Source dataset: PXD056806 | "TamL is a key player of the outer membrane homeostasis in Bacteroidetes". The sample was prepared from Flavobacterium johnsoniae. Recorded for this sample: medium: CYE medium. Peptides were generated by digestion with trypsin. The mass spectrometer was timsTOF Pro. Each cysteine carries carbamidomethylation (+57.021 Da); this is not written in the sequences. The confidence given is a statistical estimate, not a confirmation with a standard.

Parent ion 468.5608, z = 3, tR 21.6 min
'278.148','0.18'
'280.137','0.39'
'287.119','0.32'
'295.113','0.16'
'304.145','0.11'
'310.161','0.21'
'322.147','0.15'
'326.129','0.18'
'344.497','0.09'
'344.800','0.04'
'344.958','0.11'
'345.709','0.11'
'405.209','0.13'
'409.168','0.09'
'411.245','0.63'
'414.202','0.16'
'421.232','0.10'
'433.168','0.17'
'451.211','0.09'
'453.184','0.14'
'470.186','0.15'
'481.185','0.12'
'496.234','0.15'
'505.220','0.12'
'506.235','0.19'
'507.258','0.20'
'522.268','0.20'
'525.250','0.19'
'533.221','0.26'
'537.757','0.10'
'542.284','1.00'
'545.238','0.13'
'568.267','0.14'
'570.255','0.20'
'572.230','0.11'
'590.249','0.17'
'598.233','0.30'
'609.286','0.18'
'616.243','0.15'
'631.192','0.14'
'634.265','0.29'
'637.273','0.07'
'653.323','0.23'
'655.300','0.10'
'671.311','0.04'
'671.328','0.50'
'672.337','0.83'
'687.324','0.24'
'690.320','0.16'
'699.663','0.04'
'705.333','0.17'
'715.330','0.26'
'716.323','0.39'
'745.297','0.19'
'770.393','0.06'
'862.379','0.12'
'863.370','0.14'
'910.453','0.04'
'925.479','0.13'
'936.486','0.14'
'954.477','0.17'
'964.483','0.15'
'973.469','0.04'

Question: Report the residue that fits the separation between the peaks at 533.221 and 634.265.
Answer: Peak-to-peak difference 101.044; matches threonine (T), residue mass 101.048.

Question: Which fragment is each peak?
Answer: 295.113 = b2; 411.245 = y3; 414.202 = y10+++; 505.220 = a4; 525.250 = y4-NH3; 533.221 = b4; 542.284 = y4; 616.243 = b5-H2O; 634.265 = b5; 653.323 = y5-H2O; 671.328 = y5; 715.330 = b6-H2O; 770.393 = y6; 862.379 = b7; 954.477 = y8-H2O

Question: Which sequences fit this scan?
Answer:
  YMHTTVEMVHR [highly likely]